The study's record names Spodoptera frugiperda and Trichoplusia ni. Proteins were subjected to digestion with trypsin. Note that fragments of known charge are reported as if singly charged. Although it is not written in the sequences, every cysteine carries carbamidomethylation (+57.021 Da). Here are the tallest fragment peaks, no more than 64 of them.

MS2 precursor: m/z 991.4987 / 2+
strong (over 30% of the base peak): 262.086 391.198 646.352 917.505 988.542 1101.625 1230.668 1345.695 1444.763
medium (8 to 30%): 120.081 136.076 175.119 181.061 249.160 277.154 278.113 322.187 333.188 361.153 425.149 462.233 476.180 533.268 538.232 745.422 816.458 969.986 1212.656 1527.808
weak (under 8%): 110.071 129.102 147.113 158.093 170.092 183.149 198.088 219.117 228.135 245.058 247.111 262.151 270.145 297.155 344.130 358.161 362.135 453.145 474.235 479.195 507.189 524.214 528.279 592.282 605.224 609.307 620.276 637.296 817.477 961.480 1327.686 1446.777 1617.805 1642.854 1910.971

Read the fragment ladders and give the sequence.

Precursor m/z 991.4987, charge 2+, neutral mass 1980.983 Da.

y-ion series, C-terminus onward, starting at 19.018 (water plus a proton):
y1 175.119: +156.101 = R
y2 262.151: +87.032 = S
y3 333.188: +71.037 = A
y4 462.233: +129.045 = E
y5 533.268: +71.035 = A
y6 646.352: +113.084 = L/I
y7 745.422: +99.070 = V
y8 816.458: +71.036 = A
y9 917.505: +101.047 = T
y10 988.542: +71.037 = A
y11 1101.625: +113.083 = L/I
y12 1230.668: +129.043 = E
y13 1345.695: +115.027 = D
y14 1444.763: +99.068 = V
From the last y ion to the whole peptide (MH+): 537.23 = a gap that this step does not resolve

Start at 1.007 (a proton) and follow the b series from the N-terminus:
b2 277.154: +276.147 = possibly L/I + Y
b3 391.198: +114.044 = N
b4 538.232: +147.034 = M(+15.99)
b5 637.296: +99.064 = V

That gives (276.147 Da)NM(ox)VDELATAVLAEASR; these steps do not settle the rest. Any L could be I.

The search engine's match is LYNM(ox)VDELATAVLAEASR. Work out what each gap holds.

- LY: calculated 276.147, observed 276.147
Calculated mass 1980.983 Da; observed 1980.983 Da.

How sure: secure
Fragment assignments:
- 175.119: y1
- 262.151: y2
- 333.188: y3
- 462.233: y4
- 533.268: y5
- 646.352: y6
- 745.422: y7
- 816.458: y8
- 917.505: y9
- 988.542: y10
- 1101.625: y11
- 1230.668: y12
- 1345.695: y13
- 1444.763: y14
- 277.154: b2
- 391.198: b3
- 538.232: b4
- 637.296: b5
- 158.093: y1-17
- 1212.656: y12-18
- 1327.686: y13-18
- 1527.808: y15-64
- 474.235: b4-64
- 620.276: b5-17
- 249.160: a2
- 609.307: a5
- 219.117: internal-M(ox)V-28
- 247.111: internal-M(ox)V
- 262.086: internal-NM(ox)
- 278.113: internal-YN
- 358.161: internal-DEL
- 361.153: internal-NM(ox)V
- 362.135: internal-M(ox)VD
- 425.149: internal-YNM(ox)
- 476.180: internal-NM(ox)VD
- 524.214: internal-YNM(ox)V
- 136.076: imm(Y)